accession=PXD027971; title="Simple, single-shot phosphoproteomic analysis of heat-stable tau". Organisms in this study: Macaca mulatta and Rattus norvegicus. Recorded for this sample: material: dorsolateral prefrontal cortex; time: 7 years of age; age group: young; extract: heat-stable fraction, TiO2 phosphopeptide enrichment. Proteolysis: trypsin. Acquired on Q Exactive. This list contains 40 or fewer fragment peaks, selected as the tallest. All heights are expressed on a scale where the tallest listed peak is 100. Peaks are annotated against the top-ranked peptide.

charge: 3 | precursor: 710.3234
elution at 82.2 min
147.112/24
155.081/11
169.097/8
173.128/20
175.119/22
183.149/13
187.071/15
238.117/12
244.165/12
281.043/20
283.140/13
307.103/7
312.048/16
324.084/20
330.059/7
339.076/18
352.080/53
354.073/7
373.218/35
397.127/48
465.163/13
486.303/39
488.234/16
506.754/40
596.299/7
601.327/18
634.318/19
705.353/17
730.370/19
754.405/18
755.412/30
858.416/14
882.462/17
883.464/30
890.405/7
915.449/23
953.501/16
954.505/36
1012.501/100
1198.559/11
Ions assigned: {"155.081": "int PG", "169.097": "int PA", "175.119": "y1", "187.071": "b2", "283.140": "int PGQ", "373.218": "y3", "486.303": "y4", "506.754": "y9(2+)", "596.299": "int PLAQGE", "601.327": "y5", "634.318": "b7-98", "705.353": "b8-98", "730.370": "y6", "915.449": "y8", "1012.501": "y9", "1198.559": "y11"}
Peptide: DAS(ph)PAPLAQGEPGQEDLPTR
Confidence: near certain
Alternatives: none close
PTMs: phosphorylation on S3
Calculated monoisotopic mass: 2127.9474 Da
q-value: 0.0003
Precursor neutral mass: 2127.948 Da
Residues whose order the peaks leave open: D1-A2, S3-Q9, G10-E11, G13-Q14, P18-T19